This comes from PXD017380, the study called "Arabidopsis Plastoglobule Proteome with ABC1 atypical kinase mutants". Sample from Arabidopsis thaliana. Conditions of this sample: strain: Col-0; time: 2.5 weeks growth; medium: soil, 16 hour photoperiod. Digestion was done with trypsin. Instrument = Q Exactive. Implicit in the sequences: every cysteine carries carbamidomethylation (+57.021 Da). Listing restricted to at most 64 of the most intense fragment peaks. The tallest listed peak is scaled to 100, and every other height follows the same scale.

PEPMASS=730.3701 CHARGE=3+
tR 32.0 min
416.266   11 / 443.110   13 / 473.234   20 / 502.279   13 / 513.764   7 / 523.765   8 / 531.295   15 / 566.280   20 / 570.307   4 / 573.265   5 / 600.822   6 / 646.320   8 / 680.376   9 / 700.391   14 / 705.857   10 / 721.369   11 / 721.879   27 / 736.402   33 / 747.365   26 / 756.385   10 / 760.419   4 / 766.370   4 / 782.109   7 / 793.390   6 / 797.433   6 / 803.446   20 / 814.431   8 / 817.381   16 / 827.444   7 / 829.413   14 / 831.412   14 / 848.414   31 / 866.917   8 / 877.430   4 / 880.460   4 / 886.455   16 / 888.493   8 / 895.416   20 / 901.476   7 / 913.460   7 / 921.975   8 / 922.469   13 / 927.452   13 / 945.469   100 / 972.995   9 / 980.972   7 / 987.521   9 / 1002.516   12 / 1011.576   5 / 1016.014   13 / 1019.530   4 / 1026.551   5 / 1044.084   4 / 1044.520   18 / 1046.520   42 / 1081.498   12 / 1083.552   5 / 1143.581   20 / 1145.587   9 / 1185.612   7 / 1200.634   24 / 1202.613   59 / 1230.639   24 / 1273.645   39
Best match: ASSTALFTHAGVTPTTDDQIR (99%)
Formula: C93H149N27O34
Precursor mass error: +5.7 ppm
Intensity explained: 56%
Bond coverage: 15 of 20
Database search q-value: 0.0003
Peak labels: y3 = 416.266, y4 = 531.295, y5 = 646.320, y6 = 747.365, y7 = 848.414, y8 = 945.469, y8²⁺ = 473.234, y9 = 1046.520, y9²⁺ = 523.765, y10 = 1145.587, y11 = 1202.613, y12 = 1273.645, y13²⁺ = 705.857, y14²⁺ = 756.385, y16²⁺ = 886.455, y17²⁺ = 921.975, y19²⁺ = 1016.014, b11 = 1044.520, b12 = 1143.581, b15²⁺ = 721.879, y8-H2O = 927.452, y17-NH3²⁺ = 913.460, b11-H2O²⁺ = 513.764, y17²⁺ 13C = 922.469